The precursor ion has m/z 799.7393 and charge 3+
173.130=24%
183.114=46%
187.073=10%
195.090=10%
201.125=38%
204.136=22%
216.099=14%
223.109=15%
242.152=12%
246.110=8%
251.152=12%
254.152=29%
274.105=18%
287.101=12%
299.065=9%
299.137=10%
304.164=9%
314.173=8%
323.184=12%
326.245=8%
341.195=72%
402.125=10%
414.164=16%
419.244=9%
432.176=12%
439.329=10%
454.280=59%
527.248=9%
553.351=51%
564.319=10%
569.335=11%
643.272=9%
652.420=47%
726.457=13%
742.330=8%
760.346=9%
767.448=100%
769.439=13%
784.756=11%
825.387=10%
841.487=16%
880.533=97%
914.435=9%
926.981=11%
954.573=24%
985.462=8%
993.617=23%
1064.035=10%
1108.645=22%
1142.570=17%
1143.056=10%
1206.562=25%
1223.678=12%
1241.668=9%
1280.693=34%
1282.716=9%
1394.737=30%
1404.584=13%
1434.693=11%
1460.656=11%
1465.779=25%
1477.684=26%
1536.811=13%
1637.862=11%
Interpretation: ISASGESQTAANGDDIIDVVLHGK (prob. 99%)
Elemental formula: C100H165N29O39; Monoisotopic mass: 2396.1819 Da; Intensity explained: 71%; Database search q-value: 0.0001; Precursor neutral mass: 2396.196 Da; Order not fixed by the main ion series: A3-E6, S7-Q8, G23-K24
Fragment assignments: 173.130 (a2), 183.114 (b2-H2O), 187.073 (internal-GE), 195.090 (internal-HG), 201.125 (b2), 204.136 (y2), 216.099 (internal-SQ), 246.110 (internal-SAS), 251.152 (internal-LH), 254.152 (b3-H2O), 274.105 (internal-SGE), 287.101 (internal-NGD), 314.173 (internal-DVV), 323.184 (y3-H2O), 341.195 (y3), 454.280 (y4), 527.248 (b6-H2O), 553.351 (y5), 652.420 (y6), 760.346 (b8), 767.448 (y7), 880.533 (y8), 914.435 (b10-H2O), 926.981 (y18 2+), 985.462 (b11-H2O), 993.617 (y9), 1108.645 (y10), 1142.570 (y23 2+), 1223.678 (y11), 1280.693 (y12), 1394.737 (y13), 1465.779 (y14), 1536.811 (y15), 1637.862 (y16)

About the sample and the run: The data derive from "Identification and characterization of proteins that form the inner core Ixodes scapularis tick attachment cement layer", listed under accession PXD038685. The study covers Ixodes scapularis and Oryctolagus cuniculus. The sample: extract: urea protein extract, trypsin digest. Proteolysis: trypsin. Note that the instrument was Q Exactive HF.